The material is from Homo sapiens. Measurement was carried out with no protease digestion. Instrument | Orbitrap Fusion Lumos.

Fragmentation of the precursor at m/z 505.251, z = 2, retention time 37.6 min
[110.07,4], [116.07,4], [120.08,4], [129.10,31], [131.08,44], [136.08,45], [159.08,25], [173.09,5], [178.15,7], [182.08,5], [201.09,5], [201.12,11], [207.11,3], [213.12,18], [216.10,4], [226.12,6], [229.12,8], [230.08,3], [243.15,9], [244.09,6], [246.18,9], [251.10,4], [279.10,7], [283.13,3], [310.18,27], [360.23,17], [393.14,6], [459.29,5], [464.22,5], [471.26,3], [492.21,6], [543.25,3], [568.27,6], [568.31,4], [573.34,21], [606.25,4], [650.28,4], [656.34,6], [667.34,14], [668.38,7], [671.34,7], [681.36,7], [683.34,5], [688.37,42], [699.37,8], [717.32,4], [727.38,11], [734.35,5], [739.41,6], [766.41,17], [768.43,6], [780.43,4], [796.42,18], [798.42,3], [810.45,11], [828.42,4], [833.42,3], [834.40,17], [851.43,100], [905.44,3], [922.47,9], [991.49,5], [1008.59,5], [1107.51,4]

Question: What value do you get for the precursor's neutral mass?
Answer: Applying (m/z − 1.00728) × 2 yields 1008.487 Da.

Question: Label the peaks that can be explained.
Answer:
mz,ion
246.18,y2
360.23,y3
459.29,y4
573.34,y5
688.37,y6
851.43,y7
922.47,y8
159.08,b2
650.28,b6
671.34,y6-17
833.42,y7-18
834.40,y7-17
905.44,y8-17
131.08,a2
230.08,internal DN
243.15,internal NK
251.10,internal YD-28
279.10,internal YD
393.14,internal YDN
492.21,internal YDNV
136.08,imm. Y

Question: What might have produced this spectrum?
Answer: SAYDNVNKV
Posterior probability: 99%

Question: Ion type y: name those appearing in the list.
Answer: y2, y3, y4, y5, y6, y7 and y8.